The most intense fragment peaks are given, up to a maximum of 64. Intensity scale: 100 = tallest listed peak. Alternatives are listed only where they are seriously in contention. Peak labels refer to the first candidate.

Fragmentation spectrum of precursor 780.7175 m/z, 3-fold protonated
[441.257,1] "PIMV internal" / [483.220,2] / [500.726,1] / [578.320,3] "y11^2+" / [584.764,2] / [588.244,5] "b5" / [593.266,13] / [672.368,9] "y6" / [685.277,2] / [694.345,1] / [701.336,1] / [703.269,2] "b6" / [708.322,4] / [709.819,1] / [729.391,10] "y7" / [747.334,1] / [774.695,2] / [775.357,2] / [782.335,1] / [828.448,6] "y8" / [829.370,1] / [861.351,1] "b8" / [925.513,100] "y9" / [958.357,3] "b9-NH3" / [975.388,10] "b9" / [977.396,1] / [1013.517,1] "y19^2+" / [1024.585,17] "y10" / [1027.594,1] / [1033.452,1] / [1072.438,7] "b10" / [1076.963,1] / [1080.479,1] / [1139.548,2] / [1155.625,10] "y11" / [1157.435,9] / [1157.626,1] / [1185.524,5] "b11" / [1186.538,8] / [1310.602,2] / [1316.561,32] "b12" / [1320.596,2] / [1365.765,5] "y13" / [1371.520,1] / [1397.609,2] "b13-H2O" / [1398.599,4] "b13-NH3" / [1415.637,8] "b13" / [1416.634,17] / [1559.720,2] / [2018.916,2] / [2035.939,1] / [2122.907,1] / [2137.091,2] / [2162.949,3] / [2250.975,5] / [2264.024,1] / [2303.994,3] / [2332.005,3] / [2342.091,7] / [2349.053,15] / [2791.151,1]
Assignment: GQEC(pam)VDTGNPIMVPVGPETLGR
Probability: 0.70
Neutral mass: 2339.131 Da

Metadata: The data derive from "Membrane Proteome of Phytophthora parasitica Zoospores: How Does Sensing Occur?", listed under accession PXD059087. The sample is from Phytophthora nicotianae. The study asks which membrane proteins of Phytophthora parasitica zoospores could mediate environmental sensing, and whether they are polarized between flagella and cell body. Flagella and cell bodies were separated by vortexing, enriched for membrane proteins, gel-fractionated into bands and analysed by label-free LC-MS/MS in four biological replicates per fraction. Recorded for this sample: material: zoospore flagella membrane fraction; time: zoospore stage; medium: V8 liquid medium, then 2% water agar for 7 days, zoospores released in water; extract: membrane-enriched (Mem-PER), SDS-PAGE gel band in-gel tryptic digest. For digestion, trypsin was used. Mass spectrometer used: timsTOF Pro.